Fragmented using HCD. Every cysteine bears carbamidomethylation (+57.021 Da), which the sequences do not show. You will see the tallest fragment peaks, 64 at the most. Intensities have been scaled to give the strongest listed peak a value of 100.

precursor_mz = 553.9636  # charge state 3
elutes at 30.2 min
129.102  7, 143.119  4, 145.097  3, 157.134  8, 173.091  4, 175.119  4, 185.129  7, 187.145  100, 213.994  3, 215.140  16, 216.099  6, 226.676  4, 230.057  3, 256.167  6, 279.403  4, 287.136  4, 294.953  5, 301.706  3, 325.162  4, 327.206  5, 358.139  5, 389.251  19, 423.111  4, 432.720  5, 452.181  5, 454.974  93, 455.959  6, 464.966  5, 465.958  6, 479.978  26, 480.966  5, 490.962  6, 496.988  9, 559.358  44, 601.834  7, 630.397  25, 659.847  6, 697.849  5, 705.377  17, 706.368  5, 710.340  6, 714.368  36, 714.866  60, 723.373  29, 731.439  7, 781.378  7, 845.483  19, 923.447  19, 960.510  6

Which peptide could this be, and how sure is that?
TIQDNKDNTAGILTR, high

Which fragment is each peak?
a2	187.145
y13-NH3++	714.866
y5	559.358
y13-H2O++	714.368
y13++	723.373
y6	630.397
y3	389.251
y8	845.483
b2	215.140
y11++	601.834
y7	731.439
y9	960.510
int(NT)	216.099
int(QDN)	358.139
y1	175.119
int(TA)	173.091
int(NTA)	287.136
int(TA-CO)	145.097

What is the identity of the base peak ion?
m/z 187.145 = a2; the first 2 residues (TI), charge 1+, minus CO.

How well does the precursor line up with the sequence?
The theoretical m/z is 553.9602, which gives an error of +6.1 ppm.

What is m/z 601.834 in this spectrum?
Identity of m/z 601.834: y11++ - the last 11 residues (NKDNTAGILTR), charge 2+.